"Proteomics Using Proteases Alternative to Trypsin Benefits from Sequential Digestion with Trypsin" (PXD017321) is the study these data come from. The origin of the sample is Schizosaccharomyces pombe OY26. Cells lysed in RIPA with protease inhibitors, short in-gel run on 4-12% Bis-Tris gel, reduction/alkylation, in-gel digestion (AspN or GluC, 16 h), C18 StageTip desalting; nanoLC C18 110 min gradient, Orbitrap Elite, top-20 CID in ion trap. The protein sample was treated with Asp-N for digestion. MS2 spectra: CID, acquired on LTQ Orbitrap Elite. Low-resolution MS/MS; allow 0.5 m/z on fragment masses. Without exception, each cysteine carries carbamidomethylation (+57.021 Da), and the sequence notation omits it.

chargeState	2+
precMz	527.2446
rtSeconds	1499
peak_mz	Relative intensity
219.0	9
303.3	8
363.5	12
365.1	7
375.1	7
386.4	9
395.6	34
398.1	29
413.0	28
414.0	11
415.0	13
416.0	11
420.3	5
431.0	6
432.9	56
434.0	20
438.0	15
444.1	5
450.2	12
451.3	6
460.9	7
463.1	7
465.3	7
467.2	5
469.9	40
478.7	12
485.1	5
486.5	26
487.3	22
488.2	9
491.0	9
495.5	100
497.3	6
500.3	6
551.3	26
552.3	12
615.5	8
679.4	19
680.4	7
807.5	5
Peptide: DMQKTM(+15.99)QR, probability 0.99
Modified residues: oxidation on M6
Calculated mass: 1052.4743 Da
Precursor error: +0.3 ppm
Share of listed intensity explained: 23%
Stretches of unproven order: Q7-R8
Ion assignments:
y2: 303.3
y3: 450.2
y4: 551.3
y5: 679.4
y6: 807.5
y7++: 469.9
b3: 375.1
b4-H2O: 485.1
a2: 219.0
y4 iso1: 552.3
y5 iso1: 680.4